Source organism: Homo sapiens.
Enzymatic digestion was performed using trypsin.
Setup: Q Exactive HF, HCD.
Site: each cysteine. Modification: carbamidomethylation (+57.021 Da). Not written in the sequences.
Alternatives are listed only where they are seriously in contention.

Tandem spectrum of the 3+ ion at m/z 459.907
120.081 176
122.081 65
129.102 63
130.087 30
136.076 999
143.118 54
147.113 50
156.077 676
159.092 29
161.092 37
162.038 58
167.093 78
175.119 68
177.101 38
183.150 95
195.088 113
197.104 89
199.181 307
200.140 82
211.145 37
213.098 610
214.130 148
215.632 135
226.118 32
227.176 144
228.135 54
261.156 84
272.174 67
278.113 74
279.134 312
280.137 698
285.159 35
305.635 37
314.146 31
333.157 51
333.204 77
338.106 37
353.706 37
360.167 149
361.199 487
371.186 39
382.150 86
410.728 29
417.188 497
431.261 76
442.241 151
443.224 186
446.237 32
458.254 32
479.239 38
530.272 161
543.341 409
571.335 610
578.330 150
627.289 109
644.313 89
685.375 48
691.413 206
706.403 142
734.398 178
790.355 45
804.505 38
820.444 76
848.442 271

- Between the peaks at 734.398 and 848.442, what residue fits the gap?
  That is a gap of 114.044, so it matches asparagine (N) (residue mass 114.043).

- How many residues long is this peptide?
  12 residues in total.

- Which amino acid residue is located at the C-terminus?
  Histidine, H.

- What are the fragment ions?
  120.08 Imm-F; 136.08 Imm-Y; 156.08 y1+; 183.15 internal PL-CO; 195.09 y2-H2O+; 197.10 b2-NH3+; 200.14 internal NL-CO; 211.15 internal PL; 213.10 y2+; 214.13 b2+; 228.14 internal NL; 278.11 internal YN; 314.15 y6-NH3++; 333.20 a3+; 360.17 y3+; 361.20 b3+; 417.19 y4+; 458.25 b4+; 530.27 y5+; 543.34 a5+; 571.34 b5+; 627.29 y6-NH3+; 644.31 y6+; 706.40 a6+; 734.40 b6+; 790.36 y7-NH3+; 820.44 a7+; 848.44 b7+

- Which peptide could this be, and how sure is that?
  GRFPLYNLGFGH (confidence 99%)